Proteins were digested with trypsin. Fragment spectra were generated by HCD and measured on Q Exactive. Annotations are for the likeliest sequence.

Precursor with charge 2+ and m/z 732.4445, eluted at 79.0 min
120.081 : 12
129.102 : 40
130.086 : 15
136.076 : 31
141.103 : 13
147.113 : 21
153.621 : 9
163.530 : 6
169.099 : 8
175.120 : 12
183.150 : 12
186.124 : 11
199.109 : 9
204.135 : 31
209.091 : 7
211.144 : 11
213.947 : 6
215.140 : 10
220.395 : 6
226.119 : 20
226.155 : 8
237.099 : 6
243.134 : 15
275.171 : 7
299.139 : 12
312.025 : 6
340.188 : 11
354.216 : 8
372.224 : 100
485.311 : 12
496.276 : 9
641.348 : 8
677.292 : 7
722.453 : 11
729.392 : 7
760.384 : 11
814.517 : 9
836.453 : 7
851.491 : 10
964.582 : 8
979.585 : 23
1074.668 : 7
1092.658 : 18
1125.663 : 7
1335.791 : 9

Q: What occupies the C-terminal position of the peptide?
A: Lysine [K].

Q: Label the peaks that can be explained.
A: [(129.10, "y1-H2O"), (130.09, "y1-NH3"), (141.10, "int. PA-CO"), (147.11, "y1"), (169.10, "int. PA"), (183.15, "int. PI-CO"), (186.12, "y2-H2O"), (204.14, "y2"), (211.14, "int. PI"), (215.14, "int. IE-CO"), (226.12, "int. PAG"), (226.16, "b2"), (243.13, "int. IE"), (275.17, "y3"), (340.19, "int. PIE"), (354.22, "y4-H2O"), (372.22, "y4"), (485.31, "y5"), (496.28, "int. PIEGV"), (979.59, "b9"), (1074.67, "b10-H2O"), (1092.66, "b10"), (1125.66, "y11"), (1335.79, "y13")]

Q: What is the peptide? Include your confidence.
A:
- KPIEGVLLEIPAGK	99%

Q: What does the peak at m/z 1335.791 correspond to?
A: That peak, m/z 1335.791, is y13: the last 13 residues (PIEGVLLEIPAGK), charge 1+.

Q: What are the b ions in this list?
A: b2, b9 and b10.